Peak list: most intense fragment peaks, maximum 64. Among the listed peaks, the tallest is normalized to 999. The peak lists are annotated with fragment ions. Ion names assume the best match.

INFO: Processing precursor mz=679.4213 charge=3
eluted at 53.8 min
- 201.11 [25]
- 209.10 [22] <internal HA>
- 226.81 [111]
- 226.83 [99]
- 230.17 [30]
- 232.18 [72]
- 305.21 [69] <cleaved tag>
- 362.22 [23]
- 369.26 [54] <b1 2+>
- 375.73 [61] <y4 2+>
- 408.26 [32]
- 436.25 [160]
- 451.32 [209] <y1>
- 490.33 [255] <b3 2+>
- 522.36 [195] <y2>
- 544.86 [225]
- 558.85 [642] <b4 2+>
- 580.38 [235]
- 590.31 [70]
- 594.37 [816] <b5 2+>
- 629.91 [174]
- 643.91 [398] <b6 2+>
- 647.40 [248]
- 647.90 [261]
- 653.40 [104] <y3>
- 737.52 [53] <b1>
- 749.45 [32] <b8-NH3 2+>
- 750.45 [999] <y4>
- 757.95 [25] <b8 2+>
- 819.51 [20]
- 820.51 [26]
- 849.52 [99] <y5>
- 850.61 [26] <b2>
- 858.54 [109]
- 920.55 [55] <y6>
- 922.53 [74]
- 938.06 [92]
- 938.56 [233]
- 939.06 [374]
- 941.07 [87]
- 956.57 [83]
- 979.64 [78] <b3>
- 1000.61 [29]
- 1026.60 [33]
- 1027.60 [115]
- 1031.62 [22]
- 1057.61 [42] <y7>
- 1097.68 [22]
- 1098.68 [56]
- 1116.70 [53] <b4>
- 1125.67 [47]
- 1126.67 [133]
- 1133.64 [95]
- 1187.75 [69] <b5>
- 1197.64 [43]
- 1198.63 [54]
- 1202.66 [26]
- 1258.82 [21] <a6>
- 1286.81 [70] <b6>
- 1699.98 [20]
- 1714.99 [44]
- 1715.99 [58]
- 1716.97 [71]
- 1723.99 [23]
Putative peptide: (+304.21)-K(+304.21)LEHAVPMAK(+304.21)
ID confidence: 0.99
Mods: a TMTpro tag on the N-terminus, a TMTpro tag on K1 and a TMTpro tag on K10
Precursor error: -0.6 ppm
Intensity explained: 54%
Bonds covered: 9 of 9
Precursor neutral mass: 2035.242 Da
Order taken from the database: none

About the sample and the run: The digest was prepared with trypsin. These spectra were measured on Orbitrap Fusion Lumos.